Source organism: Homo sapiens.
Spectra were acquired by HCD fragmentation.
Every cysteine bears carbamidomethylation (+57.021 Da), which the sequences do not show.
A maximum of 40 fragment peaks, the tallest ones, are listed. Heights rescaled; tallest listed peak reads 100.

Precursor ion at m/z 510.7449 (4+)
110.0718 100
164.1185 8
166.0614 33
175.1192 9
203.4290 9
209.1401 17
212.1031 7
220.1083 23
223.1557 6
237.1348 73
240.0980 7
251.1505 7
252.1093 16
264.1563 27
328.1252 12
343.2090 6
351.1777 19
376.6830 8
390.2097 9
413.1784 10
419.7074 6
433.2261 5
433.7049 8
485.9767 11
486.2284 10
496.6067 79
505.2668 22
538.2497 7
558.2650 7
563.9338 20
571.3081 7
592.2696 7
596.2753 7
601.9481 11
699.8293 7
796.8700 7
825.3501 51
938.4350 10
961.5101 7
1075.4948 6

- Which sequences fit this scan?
  1. VHNPGHSHVHLPERN(deam)GHD (prob. 99%)

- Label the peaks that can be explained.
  {"328.1252": "y3", "825.3501": "y7", "413.1784": "y7^2+", "938.4350": "y8", "1075.4948": "y9", "538.2497": "y9^2+", "699.8293": "y12^2+", "796.8700": "y14^2+", "563.9338": "y15^3+", "601.9481": "y16^3+", "485.9767": "y17^4+", "237.1348": "b2", "351.1777": "b3", "433.7049": "b8^2+", "209.1401": "a2", "212.1031": "internal-NP", "223.1557": "internal-HL-28", "251.1505": "internal-HL", "252.1093": "internal-HN", "110.0718": "imm(H)", "486.2284": "y17^4+ M+1"}